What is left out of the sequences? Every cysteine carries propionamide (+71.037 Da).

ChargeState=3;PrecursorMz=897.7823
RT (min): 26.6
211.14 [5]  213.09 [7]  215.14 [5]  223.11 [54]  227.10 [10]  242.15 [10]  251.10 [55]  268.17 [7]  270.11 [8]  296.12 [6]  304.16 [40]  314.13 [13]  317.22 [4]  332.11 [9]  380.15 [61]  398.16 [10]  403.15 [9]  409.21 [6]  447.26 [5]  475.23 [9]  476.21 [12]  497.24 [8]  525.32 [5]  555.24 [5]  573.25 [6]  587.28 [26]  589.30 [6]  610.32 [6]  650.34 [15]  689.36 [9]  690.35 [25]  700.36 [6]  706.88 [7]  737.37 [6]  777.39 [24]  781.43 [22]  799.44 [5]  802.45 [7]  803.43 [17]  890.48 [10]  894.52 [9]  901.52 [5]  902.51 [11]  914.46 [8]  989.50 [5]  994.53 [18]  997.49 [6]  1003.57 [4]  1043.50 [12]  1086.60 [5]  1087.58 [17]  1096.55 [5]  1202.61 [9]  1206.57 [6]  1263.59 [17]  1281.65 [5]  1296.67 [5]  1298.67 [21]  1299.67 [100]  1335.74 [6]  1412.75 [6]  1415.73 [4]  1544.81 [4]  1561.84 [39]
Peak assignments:
  242.15 b3
  317.22 y3
  525.32 y5
  555.24 b6-H2O
  573.25 b6
  781.43 y7
  894.52 y8
  994.53 y18^2+
  1335.74 y12
  1544.81 y14-NH3
  1561.84 y14
Proposed sequence: AVASEDMPESLPEAEQLLQQHAGIK
Match probability: 90%
PTMs: none; Molecular formula: C115H187N31O41S; Intensity explained: 14%; Cleavages seen: 9 of 24; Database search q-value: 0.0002; Protein: Spectrin beta chain, erythrocytic (SPTB, P11277); Residues: 1083-1107

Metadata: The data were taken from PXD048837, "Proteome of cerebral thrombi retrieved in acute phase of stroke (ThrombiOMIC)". The sample was prepared from Homo sapiens. Recorded for this sample: material: cerebral thrombus; clinical group: acute ischemic stroke with large vessel occlusion; treatment: mechanical thrombectomy; extract: gel portion 130-40 kDa, in-gel tryptic digest. Enzyme used for proteolysis: trypsin. Acquired on Q Exactive with HCD.